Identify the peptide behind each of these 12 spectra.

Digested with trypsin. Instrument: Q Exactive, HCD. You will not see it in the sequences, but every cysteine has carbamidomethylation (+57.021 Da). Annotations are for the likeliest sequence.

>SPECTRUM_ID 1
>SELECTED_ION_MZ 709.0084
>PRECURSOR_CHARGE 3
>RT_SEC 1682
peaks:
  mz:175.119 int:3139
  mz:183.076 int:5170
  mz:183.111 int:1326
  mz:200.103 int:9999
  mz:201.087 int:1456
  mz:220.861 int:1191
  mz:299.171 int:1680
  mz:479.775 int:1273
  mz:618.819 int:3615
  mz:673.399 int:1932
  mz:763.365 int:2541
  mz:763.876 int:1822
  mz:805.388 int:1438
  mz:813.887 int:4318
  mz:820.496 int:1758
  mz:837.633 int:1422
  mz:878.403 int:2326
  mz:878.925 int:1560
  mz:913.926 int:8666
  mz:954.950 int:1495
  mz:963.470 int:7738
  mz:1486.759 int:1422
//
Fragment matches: y1 175.119, b2-NH3 183.076, b2 200.103, int AE 201.087, b3 299.171, y7^2 479.775, y9^2 618.819, y5 673.399, y12^2 763.365, y13^2 813.887, y14^2 878.403, y15^2 913.926, y16-NH3^2 954.950, y16^2 963.470
Assignment: AQVAETSSDYDREKLQER
Probability correct: 99%
Also possible: none
Mods: none | Bond coverage: 9 of 17 | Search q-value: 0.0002

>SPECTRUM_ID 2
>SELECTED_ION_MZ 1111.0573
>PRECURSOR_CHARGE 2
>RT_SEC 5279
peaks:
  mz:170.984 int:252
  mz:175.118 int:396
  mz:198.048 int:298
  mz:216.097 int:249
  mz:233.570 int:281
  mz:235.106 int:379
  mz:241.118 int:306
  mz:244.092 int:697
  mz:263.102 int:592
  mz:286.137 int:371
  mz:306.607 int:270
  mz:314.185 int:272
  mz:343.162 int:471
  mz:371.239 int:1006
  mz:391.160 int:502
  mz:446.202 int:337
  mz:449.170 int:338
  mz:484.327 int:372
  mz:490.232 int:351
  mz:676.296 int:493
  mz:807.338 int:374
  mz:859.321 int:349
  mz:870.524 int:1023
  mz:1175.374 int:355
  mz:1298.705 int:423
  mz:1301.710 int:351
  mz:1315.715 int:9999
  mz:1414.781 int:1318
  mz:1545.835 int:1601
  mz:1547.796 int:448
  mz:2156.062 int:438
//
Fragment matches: y1 175.118, int DQ-CO 216.097, int DQ 244.092, int DF 263.102, int DQV 343.162, y3 371.239, int FDQ 391.160, int PNYA 446.202, b4 449.170, y4 484.327, int FDQV 490.232, b6 676.296, b7 807.338, y8 870.524, y12-NH3 1298.705, y12 1315.715, y13 1414.781, y14 1545.835
Assignment: ADFDQVMVPNYAPAAFIPVR
Probability correct: 90%
Also possible: none
Mods: none | Bond coverage: 8 of 19 | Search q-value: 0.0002

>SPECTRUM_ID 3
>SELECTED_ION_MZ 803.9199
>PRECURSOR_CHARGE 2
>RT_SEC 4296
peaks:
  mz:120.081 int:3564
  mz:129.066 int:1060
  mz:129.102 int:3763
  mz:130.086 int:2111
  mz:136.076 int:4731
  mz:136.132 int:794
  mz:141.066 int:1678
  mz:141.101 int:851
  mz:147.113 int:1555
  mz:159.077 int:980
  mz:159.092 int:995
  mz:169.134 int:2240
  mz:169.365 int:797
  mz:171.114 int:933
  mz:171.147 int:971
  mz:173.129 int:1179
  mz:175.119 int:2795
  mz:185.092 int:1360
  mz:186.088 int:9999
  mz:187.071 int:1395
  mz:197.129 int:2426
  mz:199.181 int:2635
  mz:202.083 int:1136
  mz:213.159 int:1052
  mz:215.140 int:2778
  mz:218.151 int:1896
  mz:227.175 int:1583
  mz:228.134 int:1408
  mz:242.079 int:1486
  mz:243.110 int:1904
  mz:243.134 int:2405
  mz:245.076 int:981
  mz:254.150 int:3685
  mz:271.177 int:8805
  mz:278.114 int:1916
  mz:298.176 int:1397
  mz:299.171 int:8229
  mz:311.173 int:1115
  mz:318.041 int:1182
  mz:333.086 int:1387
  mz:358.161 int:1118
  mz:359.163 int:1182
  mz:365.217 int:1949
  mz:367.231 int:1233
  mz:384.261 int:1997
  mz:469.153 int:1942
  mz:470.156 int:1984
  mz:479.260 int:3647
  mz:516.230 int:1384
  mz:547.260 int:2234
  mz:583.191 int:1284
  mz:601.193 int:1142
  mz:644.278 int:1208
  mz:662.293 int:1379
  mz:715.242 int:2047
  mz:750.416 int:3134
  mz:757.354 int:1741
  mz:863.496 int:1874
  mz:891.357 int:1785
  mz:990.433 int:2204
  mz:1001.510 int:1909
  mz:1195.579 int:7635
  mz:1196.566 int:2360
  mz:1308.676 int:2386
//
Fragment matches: F immonium 120.081, y1-H2O 129.102, y1-NH3 130.086, y1 147.113, b3 186.088, y2 218.151, a4 271.177, b4 299.171, int GCD 333.086, y3 365.217, y4 479.260, y7 750.416, y8 863.496, y11 1195.579, y12 1308.676
Assignment: GGALIGCDLGTLNFAK
Probability correct: 99%
Also possible: none
Mods: only the fixed ones | Bond coverage: 9 of 15 | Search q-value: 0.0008

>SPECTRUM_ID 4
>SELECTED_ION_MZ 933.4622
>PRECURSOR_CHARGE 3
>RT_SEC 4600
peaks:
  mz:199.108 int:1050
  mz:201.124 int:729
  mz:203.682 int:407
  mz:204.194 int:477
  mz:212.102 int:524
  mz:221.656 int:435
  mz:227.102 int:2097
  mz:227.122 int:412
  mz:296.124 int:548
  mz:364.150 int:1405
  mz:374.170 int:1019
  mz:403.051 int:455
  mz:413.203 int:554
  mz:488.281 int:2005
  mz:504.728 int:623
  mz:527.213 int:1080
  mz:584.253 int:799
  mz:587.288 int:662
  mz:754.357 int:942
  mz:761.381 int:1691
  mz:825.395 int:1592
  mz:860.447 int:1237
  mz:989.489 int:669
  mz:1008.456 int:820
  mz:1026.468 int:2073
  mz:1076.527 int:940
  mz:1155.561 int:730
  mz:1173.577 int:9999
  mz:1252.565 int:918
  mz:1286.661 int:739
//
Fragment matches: int PE-CO 199.108, a2 201.124, int NP 212.102, int PE 227.102, int PEF 374.170, b8^2 413.203, y4 488.281, b10-H2O^2 504.728, b5 584.253, y11^2 587.288, b7 754.357, y7 761.381, b8 825.395, y8 860.447, y9 989.489, b10-H2O 1008.456, b10 1026.468, y10 1076.527, y11-H2O 1155.561, y11 1173.577, b12 1252.565, y12 1286.661
Assignment: DIAM[+15.9949]HVAASNPEFLLPSEVSADAIER
Probability correct: 90%
Also possible: none
Mods: oxidation on M4 | Bond coverage: 12 of 25 | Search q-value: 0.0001

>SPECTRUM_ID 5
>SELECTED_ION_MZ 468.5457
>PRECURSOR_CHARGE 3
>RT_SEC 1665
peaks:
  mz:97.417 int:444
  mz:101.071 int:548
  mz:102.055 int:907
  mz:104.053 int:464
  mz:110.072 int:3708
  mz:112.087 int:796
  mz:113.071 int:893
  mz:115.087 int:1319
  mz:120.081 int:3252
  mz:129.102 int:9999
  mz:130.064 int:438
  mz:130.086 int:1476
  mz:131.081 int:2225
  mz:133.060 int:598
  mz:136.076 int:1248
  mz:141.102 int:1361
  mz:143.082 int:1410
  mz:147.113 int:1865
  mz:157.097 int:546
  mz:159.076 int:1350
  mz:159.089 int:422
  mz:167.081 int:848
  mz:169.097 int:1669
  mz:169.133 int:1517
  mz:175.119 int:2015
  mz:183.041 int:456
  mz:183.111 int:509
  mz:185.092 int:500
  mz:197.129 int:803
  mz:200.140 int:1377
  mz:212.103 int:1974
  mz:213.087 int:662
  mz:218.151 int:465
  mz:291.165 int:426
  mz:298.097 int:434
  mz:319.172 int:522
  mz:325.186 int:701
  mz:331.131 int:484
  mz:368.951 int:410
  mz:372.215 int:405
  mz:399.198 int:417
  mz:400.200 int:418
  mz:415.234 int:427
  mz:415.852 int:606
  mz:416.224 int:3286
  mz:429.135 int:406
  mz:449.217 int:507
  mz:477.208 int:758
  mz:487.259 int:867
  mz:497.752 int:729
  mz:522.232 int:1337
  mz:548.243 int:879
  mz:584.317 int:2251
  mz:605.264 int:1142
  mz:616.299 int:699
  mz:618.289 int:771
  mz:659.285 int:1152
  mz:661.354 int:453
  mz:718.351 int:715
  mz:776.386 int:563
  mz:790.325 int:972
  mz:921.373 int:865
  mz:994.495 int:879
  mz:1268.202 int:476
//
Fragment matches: M immonium 104.053, H immonium 110.072, y1-H2O 129.102, y1-NH3 130.086, a2 131.081, y1 147.113, b2 159.076, y3 291.165, int PNL 325.186, y11^3 415.852, int MHC 429.135, y5 522.232, y6 659.285, y7 790.325, y8 921.373
Assignment: ASPNLMMHCASGK
Probability correct: 99%
Also possible: none
Mods: only the fixed ones | Bond coverage: 7 of 12 | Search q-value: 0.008

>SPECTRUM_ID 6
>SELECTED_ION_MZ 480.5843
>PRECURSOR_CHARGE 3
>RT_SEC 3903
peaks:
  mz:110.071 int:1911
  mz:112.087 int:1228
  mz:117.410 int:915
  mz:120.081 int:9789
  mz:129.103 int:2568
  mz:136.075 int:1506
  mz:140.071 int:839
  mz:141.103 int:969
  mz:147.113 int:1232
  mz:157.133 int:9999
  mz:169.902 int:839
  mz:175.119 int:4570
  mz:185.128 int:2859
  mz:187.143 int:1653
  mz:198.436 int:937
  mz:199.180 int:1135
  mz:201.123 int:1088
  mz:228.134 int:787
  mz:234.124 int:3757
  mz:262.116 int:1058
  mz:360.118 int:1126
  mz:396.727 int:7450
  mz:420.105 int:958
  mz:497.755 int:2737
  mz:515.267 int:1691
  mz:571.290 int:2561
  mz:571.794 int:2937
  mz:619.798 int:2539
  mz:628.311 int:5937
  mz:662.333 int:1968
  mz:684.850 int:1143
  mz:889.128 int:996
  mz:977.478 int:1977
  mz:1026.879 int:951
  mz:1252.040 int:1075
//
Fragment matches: R-NH3 immonium 112.087, F immonium 120.081, a2 157.133, y1 175.119, b2 185.128, int LN 228.134, int NF-CO 234.124, int NF 262.116, y6^2 396.727, y8^2 497.755, y9^2 571.290, y9^2 isotope 571.794, y10-NH3^2 619.798, y10^2 628.311, y5-NH3 662.333, y11^2 684.850, y8-NH3 977.478
Assignment: ALNFSDLFNSRR
Probability correct: 99%
Also possible: none
Mods: none | Bond coverage: 6 of 11 | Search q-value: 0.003

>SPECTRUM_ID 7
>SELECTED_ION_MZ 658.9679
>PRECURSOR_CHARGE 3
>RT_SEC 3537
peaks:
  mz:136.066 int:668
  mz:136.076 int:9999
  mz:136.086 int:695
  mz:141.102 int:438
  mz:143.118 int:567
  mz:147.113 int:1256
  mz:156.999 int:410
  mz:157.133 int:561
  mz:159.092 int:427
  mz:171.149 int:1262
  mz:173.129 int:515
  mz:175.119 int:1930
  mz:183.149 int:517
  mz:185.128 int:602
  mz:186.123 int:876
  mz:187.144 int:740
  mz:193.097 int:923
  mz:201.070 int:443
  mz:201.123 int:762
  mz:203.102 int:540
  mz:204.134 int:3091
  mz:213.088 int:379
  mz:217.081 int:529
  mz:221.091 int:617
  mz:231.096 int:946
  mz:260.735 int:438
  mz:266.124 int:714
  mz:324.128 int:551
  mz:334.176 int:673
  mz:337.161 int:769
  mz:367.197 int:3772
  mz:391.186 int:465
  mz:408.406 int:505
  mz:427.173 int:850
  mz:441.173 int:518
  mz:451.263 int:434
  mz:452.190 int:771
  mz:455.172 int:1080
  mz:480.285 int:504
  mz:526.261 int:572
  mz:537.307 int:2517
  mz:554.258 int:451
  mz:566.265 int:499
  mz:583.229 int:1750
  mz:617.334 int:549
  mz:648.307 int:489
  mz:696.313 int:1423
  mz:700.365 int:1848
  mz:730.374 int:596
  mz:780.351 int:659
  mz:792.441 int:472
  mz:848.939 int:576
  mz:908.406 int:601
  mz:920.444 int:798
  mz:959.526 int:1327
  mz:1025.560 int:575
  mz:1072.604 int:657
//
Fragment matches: Y immonium 136.076, y1 147.113, y2-H2O 186.123, int GY-CO 193.097, int TE-CO 203.102, y2 204.134, int TE-H2O 213.088, int GY 221.091, int TE 231.096, int HQ 266.124, int DAH 324.128, int YGI 334.176, int AHQ 337.161, y3 367.197, a4 427.173, int GYYG 441.173, int DAHQ 452.190, b4 455.172, y4 480.285, y5 537.307, b5 583.229, b6 696.313, y6 700.365, y8 920.444
Assignment: MDAHQLTEEGYYGIYGK
Probability correct: 99%
Also possible: none
Mods: none | Bond coverage: 10 of 16 | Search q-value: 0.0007

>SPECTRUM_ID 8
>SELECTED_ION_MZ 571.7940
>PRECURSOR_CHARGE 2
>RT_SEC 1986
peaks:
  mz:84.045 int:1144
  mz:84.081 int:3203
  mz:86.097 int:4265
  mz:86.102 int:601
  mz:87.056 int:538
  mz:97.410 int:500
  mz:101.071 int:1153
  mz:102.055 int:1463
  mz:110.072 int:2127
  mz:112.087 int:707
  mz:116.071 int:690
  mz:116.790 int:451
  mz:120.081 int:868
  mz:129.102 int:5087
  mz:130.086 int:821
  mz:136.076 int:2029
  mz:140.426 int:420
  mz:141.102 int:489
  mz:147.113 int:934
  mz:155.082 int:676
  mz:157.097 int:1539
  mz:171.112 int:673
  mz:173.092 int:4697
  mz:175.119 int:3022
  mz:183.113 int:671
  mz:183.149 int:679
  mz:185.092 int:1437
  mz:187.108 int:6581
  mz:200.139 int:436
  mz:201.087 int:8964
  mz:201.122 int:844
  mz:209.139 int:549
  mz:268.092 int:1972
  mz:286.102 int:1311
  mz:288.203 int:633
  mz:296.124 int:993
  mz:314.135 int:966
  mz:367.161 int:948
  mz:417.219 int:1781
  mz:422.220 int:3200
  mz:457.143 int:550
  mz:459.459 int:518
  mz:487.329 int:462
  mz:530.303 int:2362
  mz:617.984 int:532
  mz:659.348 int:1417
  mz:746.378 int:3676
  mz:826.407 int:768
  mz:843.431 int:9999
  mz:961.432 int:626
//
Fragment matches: E-H2O immonium 84.045, L/I immonium 86.097, Q immonium 101.071, E immonium 102.055, R-NH3 immonium 112.087, int PS-CO 157.097, int LG 171.112, a2 173.092, y1 175.119, int PS 185.092, b2 201.087, int PSE-H2O 296.124, int PSE 314.135, y4 417.219, y8^2 422.220, y5 530.303, y6 659.348, y7 746.378, y8-NH3 826.407, y8 843.431
Assignment: AEVPSELGGQR
Probability correct: 99%
Also possible: none
Mods: none | Bond coverage: 7 of 10 | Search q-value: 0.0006

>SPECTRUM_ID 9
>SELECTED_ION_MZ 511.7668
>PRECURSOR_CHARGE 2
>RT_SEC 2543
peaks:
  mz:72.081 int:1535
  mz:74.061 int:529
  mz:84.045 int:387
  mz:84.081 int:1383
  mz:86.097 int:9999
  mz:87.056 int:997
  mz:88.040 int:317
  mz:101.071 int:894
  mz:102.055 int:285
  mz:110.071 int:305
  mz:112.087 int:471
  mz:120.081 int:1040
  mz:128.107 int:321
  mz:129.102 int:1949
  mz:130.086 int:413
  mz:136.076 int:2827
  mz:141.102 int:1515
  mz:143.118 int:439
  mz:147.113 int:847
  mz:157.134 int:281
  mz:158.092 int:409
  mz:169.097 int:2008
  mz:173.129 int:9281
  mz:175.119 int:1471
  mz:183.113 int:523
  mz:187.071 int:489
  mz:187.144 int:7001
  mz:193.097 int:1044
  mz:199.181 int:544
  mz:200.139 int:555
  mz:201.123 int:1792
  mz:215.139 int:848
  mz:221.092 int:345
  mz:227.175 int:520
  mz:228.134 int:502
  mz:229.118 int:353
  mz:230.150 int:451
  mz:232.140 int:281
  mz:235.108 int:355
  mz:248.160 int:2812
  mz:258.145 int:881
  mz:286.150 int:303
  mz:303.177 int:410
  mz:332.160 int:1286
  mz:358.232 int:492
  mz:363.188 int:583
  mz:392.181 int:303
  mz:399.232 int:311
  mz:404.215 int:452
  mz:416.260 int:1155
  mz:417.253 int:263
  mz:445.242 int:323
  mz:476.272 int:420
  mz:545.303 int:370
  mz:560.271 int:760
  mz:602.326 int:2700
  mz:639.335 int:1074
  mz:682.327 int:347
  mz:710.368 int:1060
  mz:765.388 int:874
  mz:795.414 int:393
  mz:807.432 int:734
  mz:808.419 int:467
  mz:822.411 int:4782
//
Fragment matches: E-H2O immonium 84.045, L/I immonium 86.097, E immonium 102.055, R-NH3 immonium 112.087, Y immonium 136.076, y1-NH3 158.092, a2 173.129, y1 175.119, b2-H2O 183.113, int GE 187.071, int GY-CO 193.097, b2 201.123, int GY 221.092, a3 230.150, y2 232.140, b3 258.145, y3-NH3 286.150, y3 303.177, y4-NH3 399.232, y4 416.260, y5 545.303, y6 602.326, y7 765.388, y8 822.411
Assignment: SLGYGELAGR
Probability correct: 99%
Also possible: none
Mods: none | Bond coverage: 8 of 9 | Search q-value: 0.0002

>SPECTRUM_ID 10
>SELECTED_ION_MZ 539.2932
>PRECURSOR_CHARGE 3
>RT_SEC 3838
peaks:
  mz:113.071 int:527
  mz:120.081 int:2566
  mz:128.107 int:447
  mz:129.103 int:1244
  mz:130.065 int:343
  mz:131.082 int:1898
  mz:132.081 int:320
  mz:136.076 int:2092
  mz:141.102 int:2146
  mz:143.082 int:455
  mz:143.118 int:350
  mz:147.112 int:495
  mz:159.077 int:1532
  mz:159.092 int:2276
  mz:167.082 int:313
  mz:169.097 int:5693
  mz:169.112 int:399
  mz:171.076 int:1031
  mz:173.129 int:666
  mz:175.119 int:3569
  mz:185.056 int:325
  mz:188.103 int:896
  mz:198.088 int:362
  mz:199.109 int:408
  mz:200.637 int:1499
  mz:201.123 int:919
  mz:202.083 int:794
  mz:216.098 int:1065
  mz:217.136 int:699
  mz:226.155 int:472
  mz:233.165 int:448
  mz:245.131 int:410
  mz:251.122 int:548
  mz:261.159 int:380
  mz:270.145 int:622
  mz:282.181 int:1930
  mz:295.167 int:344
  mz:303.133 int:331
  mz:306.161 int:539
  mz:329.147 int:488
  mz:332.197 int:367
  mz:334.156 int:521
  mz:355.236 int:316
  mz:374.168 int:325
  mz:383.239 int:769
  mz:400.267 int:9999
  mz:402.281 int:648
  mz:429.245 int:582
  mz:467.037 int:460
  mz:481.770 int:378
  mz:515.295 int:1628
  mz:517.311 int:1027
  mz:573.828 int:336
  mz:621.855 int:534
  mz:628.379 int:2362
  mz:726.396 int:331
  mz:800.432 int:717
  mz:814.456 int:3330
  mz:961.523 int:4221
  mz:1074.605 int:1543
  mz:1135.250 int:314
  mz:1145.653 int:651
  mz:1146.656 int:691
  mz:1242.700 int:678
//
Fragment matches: F immonium 120.081, a2 131.082, int PA-CO 141.102, b2 159.077, W immonium 159.092, int PA 169.097, y1 175.119, int NT-CO 188.103, int NT-H2O 198.088, int TP 199.109, y3^2 200.637, int SN 202.083, int NT 216.098, int PK 226.155, int IF-CO 233.165, int IF 261.159, int TPA 270.145, int PAI 282.181, int FW-CO 306.161, int AIF 332.197, int FW 334.156, b4 374.168, y3-NH3 383.239, y3 400.267, y4 515.295, y10^2 621.855, y5 628.379, y6 814.456, y7 961.523, y8 1074.605, y9 1145.653, y9 isotope 1146.656, y10 1242.700
Assignment: ASNTPAIFWLDPKR
Probability correct: 99%
Also possible: none
Mods: none | Bond coverage: 10 of 13 | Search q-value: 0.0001

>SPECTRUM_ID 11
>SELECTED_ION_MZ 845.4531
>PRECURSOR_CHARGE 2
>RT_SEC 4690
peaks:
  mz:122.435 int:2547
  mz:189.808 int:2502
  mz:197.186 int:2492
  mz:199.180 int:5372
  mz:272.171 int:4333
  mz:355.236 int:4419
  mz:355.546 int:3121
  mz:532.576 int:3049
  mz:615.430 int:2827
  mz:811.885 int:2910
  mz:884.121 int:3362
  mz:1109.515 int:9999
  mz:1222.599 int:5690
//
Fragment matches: a2 199.180, y2 272.171, b3 355.236, y9 1109.515, y10 1222.599
Assignment: LLQLITDEYESLPR
Probability correct: 90%
Also possible: none
Mods: none | Bond coverage: 4 of 13 | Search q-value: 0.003

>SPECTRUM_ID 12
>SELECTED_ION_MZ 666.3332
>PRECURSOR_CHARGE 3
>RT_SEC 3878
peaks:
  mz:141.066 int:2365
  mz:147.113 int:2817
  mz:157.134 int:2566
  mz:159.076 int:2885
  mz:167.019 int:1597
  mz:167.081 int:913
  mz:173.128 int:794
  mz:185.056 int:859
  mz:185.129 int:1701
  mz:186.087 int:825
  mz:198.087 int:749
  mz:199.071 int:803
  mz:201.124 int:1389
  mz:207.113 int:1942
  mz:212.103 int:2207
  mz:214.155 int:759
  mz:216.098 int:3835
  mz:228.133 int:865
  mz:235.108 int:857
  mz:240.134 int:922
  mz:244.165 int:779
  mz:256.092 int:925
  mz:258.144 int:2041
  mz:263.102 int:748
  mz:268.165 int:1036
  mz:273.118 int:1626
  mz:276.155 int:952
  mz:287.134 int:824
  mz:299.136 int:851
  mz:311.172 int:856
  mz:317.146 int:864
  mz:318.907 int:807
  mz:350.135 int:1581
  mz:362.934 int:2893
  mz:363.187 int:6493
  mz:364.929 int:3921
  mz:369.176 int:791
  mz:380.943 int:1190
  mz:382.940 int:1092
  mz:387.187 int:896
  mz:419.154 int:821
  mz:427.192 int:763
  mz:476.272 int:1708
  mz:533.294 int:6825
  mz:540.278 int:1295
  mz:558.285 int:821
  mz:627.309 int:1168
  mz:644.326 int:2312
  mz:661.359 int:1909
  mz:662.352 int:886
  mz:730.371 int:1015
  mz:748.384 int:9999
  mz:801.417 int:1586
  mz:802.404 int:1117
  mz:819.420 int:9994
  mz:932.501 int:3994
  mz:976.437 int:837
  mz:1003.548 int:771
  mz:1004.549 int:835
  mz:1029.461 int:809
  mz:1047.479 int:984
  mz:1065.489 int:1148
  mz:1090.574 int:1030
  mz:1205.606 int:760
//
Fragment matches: b2-H2O 141.066, y1 147.113, int AL-CO 157.134, b2 159.076, int LS-CO 173.128, int AL 185.129, int QG 186.087, int SQ-H2O 198.087, int LS 201.124, int SF-CO 207.113, b3-H2O 212.103, int SQ 216.098, int SF 235.108, y2-H2O 258.144, int FD 263.102, int SQG 273.118, y2 276.155, int ASQ 287.134, b4-H2O 299.136, b4 317.146, int SFD 350.135, y3 363.187, int DSAL 387.187, b5-H2O 427.192, y4 476.272, y5 533.294, b6-H2O 540.278, b6 558.285, b7-H2O 627.309, y6-NH3 644.326, y7-H2O 730.371, y7 748.384, y8-H2O 801.417, y8 819.420, y9 932.501, b10-H2O 976.437, y10 1003.548, y10 isotope 1004.549, b11-H2O 1047.479, b11 1065.489, y11 1090.574, y12 1205.606
Assignment: GTASQLSFDSALASQGLSEK
Probability correct: 99%
Also possible: none
Mods: none | Bond coverage: 14 of 19 | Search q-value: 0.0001